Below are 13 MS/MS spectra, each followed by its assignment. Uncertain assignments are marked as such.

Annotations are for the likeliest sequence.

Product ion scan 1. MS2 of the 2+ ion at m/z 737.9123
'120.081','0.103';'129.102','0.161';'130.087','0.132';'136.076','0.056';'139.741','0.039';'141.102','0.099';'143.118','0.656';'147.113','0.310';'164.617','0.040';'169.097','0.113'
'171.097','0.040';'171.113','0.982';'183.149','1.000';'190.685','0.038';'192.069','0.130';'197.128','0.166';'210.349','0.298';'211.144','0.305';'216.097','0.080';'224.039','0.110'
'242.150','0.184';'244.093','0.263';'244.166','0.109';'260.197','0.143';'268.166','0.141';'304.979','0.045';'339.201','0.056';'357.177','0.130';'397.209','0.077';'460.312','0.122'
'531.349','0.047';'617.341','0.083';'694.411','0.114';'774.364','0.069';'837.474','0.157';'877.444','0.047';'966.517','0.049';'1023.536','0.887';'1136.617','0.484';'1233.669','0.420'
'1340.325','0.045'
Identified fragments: 147.113: y1, 260.197: y2, 460.312: y4, 531.349: y5, 694.411: y6, 837.474: y7, 966.517: y8, 1023.536: y9, 1136.617: y10, 1233.669: y11, 617.341: y11²⁺, 171.113: b2, 242.150: b3, 339.201: b4, 129.102: y1-H2O, 130.087: y1-NH3, 143.118: a2, 141.102: int. AP-CO, 169.097: int. AP, 183.149: int. PL-CO, 211.144: int. PL, 268.166: int. PLG, 397.209: int. PLGE, 136.076: Y immonium
Candidate: GLAPLGEE[Methyl]YASILK (confidence 85%)
Elemental formula: C68H111N15O21

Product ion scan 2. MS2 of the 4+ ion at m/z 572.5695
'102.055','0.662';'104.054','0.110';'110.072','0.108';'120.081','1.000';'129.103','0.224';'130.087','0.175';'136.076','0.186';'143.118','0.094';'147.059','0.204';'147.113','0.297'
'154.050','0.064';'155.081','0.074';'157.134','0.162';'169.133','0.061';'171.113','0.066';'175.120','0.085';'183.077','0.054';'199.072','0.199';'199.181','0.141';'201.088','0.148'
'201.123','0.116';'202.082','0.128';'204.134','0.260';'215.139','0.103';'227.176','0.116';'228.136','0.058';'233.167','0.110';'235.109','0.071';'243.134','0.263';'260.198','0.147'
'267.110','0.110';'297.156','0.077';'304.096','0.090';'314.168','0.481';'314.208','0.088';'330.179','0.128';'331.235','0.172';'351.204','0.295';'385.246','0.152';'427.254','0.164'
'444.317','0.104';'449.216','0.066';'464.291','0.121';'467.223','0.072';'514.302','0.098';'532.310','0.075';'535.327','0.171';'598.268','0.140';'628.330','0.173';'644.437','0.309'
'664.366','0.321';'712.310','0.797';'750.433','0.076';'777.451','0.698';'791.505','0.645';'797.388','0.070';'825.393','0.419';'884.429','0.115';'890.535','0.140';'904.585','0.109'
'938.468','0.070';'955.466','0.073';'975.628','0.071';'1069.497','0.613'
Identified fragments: 147.113: y1, 260.198: y2, 331.235: y3, 444.317: y4, 644.437: y6, 791.505: y7, 904.585: y8, 975.628: y9, 884.429: b9, 955.466: b10, 1069.497: b12, 129.103: y1-H2O, 130.087: y1-NH3, 314.208: y3-NH3, 228.136: int. GGI, 385.246: int. SILA, 427.254: int. IEAI, 102.055: E immonium, 104.054: M immonium, 110.072: H immonium, 120.081: F immonium
Candidate: SM[Oxidation]TGHLLGAAGGIEAIFSILAIK picked at isotope +1 (confidence 95%)
Elemental formula: C103H172N26O30S

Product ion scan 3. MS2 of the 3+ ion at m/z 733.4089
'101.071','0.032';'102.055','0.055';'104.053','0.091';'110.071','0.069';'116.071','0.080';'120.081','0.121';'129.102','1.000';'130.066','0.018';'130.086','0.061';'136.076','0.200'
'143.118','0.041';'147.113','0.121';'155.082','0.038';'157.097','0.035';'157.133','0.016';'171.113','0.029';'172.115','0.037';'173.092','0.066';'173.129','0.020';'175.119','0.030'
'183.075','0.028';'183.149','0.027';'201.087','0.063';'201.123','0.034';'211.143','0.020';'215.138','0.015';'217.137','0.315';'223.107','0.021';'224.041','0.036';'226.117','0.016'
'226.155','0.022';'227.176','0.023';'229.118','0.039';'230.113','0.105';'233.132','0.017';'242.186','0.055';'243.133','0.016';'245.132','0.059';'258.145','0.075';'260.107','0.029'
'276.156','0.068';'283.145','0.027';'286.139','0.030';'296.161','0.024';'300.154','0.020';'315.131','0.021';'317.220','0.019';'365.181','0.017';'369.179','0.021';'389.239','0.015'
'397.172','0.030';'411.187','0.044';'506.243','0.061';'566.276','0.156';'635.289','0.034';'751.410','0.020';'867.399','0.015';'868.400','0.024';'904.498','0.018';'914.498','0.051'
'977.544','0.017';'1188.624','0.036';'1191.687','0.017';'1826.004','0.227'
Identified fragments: 147.113: y1, 276.156: y2, 506.243: y4, 635.289: y5, 1188.624: y10, 1826.004: y16, 977.544: y17²⁺, 245.132: b2, 129.102: y1-H2O, 130.086: y1-NH3, 258.145: y2-H2O, 130.066: y2-NH3²⁺, 904.498: y16-H2O²⁺, 217.137: a2, 286.139: int. LGD, 102.055: E immonium, 104.053: M immonium
Candidate: MLKPLGDRVVIELVESE[Methyl]EK (confidence 35%)

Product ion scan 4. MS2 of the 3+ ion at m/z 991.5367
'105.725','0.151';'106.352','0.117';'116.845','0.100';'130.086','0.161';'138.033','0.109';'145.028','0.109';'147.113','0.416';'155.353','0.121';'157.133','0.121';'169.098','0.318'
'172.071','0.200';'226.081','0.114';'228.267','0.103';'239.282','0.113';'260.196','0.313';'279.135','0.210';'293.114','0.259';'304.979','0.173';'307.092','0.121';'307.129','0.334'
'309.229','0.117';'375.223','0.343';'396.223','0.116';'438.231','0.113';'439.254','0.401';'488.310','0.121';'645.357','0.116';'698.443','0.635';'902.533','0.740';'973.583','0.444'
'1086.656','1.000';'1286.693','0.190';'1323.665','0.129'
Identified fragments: 147.113: y1, 260.196: y2, 375.223: y3, 488.310: y4, 698.443: y6, 902.533: y8, 1086.656: y10, 293.114: b2, 130.086: y1-NH3, 169.098: int. PA, 172.071: int. NG, 396.223: int. PAVQ, 439.254: int. PLID
Candidate: EYIPAVQAGLEEALENGVLAGFPLIDIK picked at isotope +3 (confidence 85%); EYIPAVQAGLEEALEN[Deamidated]GVLAGFPLIDIK picked at isotope +2 (confidence 5%)
Elemental formula: C137H217N31O42

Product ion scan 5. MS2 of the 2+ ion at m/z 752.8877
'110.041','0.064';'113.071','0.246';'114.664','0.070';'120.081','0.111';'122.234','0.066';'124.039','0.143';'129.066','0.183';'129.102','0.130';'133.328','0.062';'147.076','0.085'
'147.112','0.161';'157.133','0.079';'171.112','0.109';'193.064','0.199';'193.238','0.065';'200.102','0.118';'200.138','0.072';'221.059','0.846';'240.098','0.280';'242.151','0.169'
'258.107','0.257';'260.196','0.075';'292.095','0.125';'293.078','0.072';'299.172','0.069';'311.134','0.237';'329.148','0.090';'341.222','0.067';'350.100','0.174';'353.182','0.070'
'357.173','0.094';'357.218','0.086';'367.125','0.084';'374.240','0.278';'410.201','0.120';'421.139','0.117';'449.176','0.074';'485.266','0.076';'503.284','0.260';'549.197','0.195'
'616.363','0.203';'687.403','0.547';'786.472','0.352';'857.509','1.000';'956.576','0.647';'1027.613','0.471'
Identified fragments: 147.112: y1, 260.196: y2, 374.240: y3, 503.284: y4, 616.363: y5, 687.403: y6, 786.472: y7, 857.509: y8, 956.576: y9, 1027.613: y10, 221.059: b2, 350.100: b3, 549.197: b5, 129.102: y1-H2O, 485.266: y4-H2O, 193.064: a2, 171.112: int. AV, 200.102: int. QA, 240.098: int. EQ-H2O, 242.151: int. AVA, 258.107: int. EQ, 293.078: int. M[Dioxidation]E, 299.172: int. QAV, 311.134: int. EQA-H2O, 329.148: int. EQA, 421.139: int. M[Dioxidation]EQ
Candidate: GM[Dioxidation]EQAVAVAIENLK (confidence 90%)
Elemental formula: C63H109N17O23S

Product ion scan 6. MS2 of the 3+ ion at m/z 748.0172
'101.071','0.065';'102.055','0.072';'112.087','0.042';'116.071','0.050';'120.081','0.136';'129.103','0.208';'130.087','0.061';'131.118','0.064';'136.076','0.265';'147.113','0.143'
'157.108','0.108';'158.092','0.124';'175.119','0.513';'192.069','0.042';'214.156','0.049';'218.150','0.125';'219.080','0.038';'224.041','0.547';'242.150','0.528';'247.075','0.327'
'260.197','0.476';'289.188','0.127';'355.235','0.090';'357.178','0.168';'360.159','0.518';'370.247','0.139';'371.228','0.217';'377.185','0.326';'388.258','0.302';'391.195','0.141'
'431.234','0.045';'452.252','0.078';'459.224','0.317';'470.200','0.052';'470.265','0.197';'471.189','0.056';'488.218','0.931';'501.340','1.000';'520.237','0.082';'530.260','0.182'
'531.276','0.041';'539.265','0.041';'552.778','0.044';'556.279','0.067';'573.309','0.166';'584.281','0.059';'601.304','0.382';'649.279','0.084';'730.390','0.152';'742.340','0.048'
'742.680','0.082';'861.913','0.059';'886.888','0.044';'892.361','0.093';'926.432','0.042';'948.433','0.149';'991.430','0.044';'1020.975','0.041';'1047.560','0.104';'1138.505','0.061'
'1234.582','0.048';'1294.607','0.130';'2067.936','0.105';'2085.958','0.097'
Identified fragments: 175.119: y1, 391.195: y3, 520.237: y4, 649.279: y5, 892.361: y7, 991.430: y8, 1138.505: y9, 1294.607: y10, 886.888: y14²⁺, 2085.958: y17, 470.265: b4, 948.433: b8, 552.778: b9²⁺, 861.913: b14²⁺, 926.432: b15²⁺, 2067.936: b17, 157.108: y1-H2O, 158.092: y1-NH3, 1234.582: b10-NH3, 742.340: p-NH3³⁺, 102.055: E immonium, 112.087: R-NH3 immonium, 120.081: F immonium, 136.076: Y immonium, 742.680: p-NH3³⁺ isotope
Candidate: RLAEE[Methyl]YGDRFVNEEESER (confidence 55%); RLAEEYGD[Methyl]RFVNEEESER (confidence 30%)

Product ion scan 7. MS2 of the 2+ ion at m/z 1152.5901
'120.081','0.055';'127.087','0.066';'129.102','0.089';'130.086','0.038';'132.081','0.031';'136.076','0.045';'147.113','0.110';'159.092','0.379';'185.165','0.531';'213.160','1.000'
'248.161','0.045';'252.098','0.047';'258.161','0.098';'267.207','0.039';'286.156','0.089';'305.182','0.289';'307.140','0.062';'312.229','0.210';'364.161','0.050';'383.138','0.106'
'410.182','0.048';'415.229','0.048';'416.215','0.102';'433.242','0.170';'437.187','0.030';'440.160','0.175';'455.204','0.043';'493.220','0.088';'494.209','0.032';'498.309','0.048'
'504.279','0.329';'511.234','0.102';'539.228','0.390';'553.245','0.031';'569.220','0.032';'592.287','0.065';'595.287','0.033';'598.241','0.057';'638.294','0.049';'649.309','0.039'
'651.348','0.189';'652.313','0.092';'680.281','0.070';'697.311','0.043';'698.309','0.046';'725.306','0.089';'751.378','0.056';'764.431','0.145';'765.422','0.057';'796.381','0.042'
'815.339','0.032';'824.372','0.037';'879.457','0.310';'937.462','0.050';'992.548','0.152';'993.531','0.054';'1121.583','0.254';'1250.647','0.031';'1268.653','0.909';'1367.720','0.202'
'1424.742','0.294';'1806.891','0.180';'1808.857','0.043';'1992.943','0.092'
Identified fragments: 147.113: y1, 248.161: y2, 305.182: y3, 433.242: y4, 504.279: y5, 651.348: y6, 764.431: y7, 879.457: y8, 992.548: y9, 1121.583: y10, 1268.653: y11, 1367.720: y12, 1424.742: y13, 1992.943: y18, 213.160: b2, 312.229: b3, 498.309: b4, 937.462: b9, 129.102: y1-H2O, 130.086: y1-NH3, 415.229: y4-H2O, 416.215: y4-NH3, 1250.647: y11-H2O, 185.165: a2, 252.098: int. N[Ammonia-loss]GP, 258.161: int. VW-CO, 286.156: int. VW, 383.138: int. N[Ammonia-loss]GPM, 120.081: F immonium, 159.092: W immonium
Candidate: LVVWN[Ammonia-loss]GPMGVFEIDLFAQGTK (confidence 70%)

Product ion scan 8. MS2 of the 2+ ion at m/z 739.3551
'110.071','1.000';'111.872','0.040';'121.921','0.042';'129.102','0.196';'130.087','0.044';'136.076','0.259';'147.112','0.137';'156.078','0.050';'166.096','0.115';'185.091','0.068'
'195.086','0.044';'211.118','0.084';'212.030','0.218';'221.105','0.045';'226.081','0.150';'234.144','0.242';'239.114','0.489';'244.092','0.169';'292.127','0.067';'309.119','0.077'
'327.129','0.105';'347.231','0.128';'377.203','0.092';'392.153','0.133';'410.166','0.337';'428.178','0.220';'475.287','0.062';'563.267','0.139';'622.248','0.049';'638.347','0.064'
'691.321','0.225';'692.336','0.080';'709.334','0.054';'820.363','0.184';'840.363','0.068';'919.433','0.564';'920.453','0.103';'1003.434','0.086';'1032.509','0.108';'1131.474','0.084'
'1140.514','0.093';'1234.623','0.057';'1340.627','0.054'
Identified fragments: -
Candidate: no confident match

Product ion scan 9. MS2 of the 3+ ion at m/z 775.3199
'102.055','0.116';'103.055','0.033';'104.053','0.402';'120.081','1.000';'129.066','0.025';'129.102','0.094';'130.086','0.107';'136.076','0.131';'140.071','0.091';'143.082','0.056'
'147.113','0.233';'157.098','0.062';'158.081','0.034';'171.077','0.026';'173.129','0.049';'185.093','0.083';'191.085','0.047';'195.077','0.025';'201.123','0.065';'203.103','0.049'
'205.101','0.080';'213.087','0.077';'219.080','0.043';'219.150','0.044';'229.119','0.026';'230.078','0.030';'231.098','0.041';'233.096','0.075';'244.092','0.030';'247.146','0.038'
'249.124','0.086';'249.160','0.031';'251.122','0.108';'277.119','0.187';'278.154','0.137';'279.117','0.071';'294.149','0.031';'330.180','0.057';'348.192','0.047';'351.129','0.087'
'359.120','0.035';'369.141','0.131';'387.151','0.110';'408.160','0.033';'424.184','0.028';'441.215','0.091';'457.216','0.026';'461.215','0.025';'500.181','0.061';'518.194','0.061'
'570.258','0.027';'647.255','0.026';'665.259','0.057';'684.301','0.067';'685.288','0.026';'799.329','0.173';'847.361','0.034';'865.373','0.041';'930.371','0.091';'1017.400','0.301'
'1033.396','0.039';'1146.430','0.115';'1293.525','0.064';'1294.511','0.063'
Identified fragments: 147.113: y1, 278.154: y2, 441.215: y3, 570.258: y4, 684.301: y5, 799.329: y6, 930.371: y7, 1017.400: y8, 1146.430: y9, 1293.525: y10, 647.255: y10²⁺, 231.098: b2, 129.102: y1-H2O, 130.086: y1-NH3, 424.184: y3-NH3, 277.119: y4-NH3²⁺, 213.087: b2-H2O, 387.151: b4-H2O, 518.194: b5-H2O, 665.259: b6-H2O, 865.373: b8-H2O, 102.055: a1, 203.103: a2, 173.129: int. VT-CO, 191.085: int. SM-CO, 201.123: int. VT, 219.080: int. SM, 219.150: int. FV-CO, 230.078: int. DN, 244.092: int. NE, 247.146: int. FV, 251.122: int. MF-CO, 279.117: int. MF, 330.180: int. FVT-H2O, 348.192: int. FVT, 359.120: int. DNE, 104.053: M immonium, 120.081: F immonium, 136.076: Y immonium
Candidate: ETSSMFVTM[Oxidation]FESMDNEYMK picked at isotope +1 (confidence 90%)
Elemental formula: C98H147N21O36S4

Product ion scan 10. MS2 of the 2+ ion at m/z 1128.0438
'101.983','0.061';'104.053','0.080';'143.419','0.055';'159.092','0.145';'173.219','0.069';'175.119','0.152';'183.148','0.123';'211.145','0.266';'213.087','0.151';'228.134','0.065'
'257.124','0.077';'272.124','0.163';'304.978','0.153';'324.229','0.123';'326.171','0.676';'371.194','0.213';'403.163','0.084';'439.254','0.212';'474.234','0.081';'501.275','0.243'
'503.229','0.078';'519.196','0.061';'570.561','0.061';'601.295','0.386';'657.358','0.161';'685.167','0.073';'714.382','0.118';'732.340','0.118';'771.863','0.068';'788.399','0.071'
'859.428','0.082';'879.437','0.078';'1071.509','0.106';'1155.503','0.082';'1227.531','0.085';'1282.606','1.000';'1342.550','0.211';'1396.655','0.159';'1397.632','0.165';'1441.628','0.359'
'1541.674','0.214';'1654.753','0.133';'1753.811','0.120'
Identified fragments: 175.119: y1, 601.295: y5, 732.340: y6, 1071.509: y9, 1282.606: y11, 1396.655: y12, 213.087: b2, 326.171: b3, 439.254: b4, 657.358: b6, 788.399: b7, 859.428: b8, 183.148: int. PI-CO, 211.145: int. PI, 324.229: int. PII, 104.053: M immonium
Candidate: DPIIFAMANPNPEIMPE[Methyl]DAR (confidence 60%); DPIIFAMANPNPEIMPED[Methyl]AR (confidence 30%)

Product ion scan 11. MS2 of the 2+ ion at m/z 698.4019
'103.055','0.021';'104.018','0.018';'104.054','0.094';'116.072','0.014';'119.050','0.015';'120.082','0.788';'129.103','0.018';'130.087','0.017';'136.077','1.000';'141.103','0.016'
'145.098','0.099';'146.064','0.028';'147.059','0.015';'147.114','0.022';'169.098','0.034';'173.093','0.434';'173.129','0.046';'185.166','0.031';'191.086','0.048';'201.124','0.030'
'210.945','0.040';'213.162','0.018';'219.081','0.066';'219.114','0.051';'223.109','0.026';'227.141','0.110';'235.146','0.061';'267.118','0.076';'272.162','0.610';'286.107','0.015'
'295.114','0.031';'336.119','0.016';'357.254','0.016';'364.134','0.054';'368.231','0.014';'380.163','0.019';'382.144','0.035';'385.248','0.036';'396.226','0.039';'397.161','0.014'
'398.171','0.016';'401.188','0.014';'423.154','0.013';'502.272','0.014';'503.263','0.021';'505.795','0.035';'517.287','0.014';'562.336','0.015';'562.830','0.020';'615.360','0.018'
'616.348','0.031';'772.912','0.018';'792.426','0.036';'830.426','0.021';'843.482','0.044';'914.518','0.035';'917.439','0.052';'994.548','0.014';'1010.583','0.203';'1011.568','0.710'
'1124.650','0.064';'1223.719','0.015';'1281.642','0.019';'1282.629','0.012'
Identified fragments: 503.263: y4, 616.348: y5, 843.482: y7, 914.518: y8, 1011.568: y9, 1124.650: y10, 562.830: y10²⁺, 1223.719: y11, 173.093: b2, 272.162: b3, 385.248: b4, 994.548: y9-NH3, 145.098: a2, 357.254: a4, 396.226: int. LPAN
Candidate: TAVLPANLIQ[Deamidated]AQR (confidence 40%); TAVLPANLIQAQ[Deamidated]R (confidence 35%); TAVLPAN[Deamidated]LIQAQR (confidence 20%)

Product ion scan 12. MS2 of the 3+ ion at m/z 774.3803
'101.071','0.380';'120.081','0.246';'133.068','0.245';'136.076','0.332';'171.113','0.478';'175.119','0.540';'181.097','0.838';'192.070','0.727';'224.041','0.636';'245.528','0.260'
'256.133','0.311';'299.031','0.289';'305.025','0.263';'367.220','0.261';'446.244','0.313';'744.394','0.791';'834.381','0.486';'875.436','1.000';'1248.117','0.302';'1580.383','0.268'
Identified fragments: 175.119: y1, 446.244: y3, 744.394: y6, 875.436: y7, 834.381: b8, 101.071: Q immonium, 136.076: Y immonium
Candidate: MPSAVGYQPTLATEMGQLQE[Methyl]R (confidence 40%)

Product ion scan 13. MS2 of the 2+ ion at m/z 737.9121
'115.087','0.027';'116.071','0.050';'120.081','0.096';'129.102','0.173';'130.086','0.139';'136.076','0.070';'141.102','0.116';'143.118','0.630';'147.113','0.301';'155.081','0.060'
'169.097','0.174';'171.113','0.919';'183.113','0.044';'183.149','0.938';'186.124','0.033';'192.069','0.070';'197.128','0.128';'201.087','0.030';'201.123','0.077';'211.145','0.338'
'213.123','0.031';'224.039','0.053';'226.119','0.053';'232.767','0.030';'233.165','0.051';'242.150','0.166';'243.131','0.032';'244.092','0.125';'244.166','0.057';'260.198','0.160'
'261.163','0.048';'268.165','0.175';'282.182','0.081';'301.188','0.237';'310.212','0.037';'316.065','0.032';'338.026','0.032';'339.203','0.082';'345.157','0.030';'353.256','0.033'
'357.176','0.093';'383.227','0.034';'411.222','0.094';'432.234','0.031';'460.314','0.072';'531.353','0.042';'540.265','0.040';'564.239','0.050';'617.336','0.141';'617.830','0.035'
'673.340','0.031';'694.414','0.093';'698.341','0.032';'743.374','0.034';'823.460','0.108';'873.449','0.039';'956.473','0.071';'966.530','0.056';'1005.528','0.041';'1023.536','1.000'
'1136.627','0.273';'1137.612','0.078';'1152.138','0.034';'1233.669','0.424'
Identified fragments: 147.113: y1, 260.198: y2, 460.314: y4, 531.353: y5, 694.414: y6, 823.460: y7, 1023.536: y9, 1136.627: y10, 1233.669: y11, 617.336: y11²⁺, 171.113: b2, 242.150: b3, 339.203: b4, 129.102: y1-H2O, 130.086: y1-NH3, 1005.528: y9-H2O, 143.118: a2, 141.102: int. AP-CO, 169.097: int. AP, 183.113: int. SI-H2O, 183.149: int. PL-CO, 201.087: int. GE[Methyl], 201.123: int. SI, 211.145: int. PL, 268.165: int. PLG, 282.182: int. LAP, 411.222: int. PLGE[Methyl], 540.265: int. PLGE[Methyl]E, 136.076: Y immonium
Candidate: GLAPLGE[Methyl]EYASILK (confidence 85%)
Elemental formula: C68H111N15O21

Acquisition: The biological source of the sample is Bacillus subtilis subsp. subtilis str. 168. The study maps protein–protein interactions in Bacillus subtilis by combining in-cell crosslinking MS, co-fractionation MS and AlphaFold-Multimer structure prediction. In this co-fractionation dataset, lysates of cells crosslinked in vivo with DSSO and of untreated cells (three replicates each) were separated by size exclusion chromatography and fractions analysed by label-free LC-MS/MS to compare co-elution profiles. Proteins were proteolysed with trypsin. The peptides were measured on Q Exactive.